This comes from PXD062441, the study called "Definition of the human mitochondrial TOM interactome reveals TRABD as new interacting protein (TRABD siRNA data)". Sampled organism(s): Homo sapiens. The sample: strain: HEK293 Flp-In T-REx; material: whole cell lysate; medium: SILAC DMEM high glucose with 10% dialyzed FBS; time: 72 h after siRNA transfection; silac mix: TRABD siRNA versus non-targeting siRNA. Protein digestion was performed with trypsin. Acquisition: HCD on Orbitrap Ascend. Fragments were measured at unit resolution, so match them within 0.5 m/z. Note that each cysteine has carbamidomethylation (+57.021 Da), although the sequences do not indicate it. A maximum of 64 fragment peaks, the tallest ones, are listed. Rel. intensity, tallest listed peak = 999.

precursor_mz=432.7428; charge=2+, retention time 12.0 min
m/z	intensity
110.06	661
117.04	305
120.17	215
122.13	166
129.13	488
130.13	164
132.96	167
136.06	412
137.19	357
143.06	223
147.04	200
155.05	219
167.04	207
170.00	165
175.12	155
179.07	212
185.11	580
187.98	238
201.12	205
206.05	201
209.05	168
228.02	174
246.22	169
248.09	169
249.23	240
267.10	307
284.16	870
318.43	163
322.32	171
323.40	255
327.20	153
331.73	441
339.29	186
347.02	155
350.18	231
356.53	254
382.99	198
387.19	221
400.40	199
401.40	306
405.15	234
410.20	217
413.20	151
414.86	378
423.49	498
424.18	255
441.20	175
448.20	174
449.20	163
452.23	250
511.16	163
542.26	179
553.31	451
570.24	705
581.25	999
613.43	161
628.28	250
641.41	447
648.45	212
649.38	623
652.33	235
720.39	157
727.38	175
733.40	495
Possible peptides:
* GR[Label:13C(6)15N(4)]VEEVR[Label:13C(6)15N(4)] (99%)
Theoretical neutral mass: 863.4728 Da
Precursor mass error: -2.0 ppm
Bonds covered: 5 of 6
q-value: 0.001
Species: Homo sapiens
Measured neutral mass: 863.471 Da
Assigned peaks:
110.06	661	?
117.04	305	?
120.17	215	?
122.13	166	?
129.13	488	?
130.13	164	?
132.96	167	?
136.06	412	?
137.19	357	?
143.06	223	?
147.04	200	?
155.05	219	?
167.04	207	?
170.00	165	?
175.12	155	?
179.07	212	?
185.11	580	y1
187.98	238	?
201.12	205	?
206.05	201	b2-H2O
209.05	168	?
228.02	174	?
246.22	169	?
248.09	169	?
249.23	240	?
267.10	307	?
284.16	870	y2
318.43	163	?
322.32	171	?
323.40	255	?
327.20	153	?
331.73	441	?
339.29	186	?
347.02	155	?
350.18	231	?
356.53	254	?
382.99	198	?
387.19	221	?
400.40	199	?
401.40	306	?
405.15	234	?
410.20	217	?
413.20	151	y3
414.86	378	?
423.49	498	prec-H2O 2+
424.18	255	?
441.20	175	?
448.20	174	?
449.20	163	?
452.23	250	b4
511.16	163	?
542.26	179	y4
553.31	451	?
570.24	705	?
581.25	999	b5
613.43	161	?
628.28	250	?
641.41	447	y5
648.45	212	?
649.38	623	?
652.33	235	?
720.39	157	?
727.38	175	?
733.40	495	?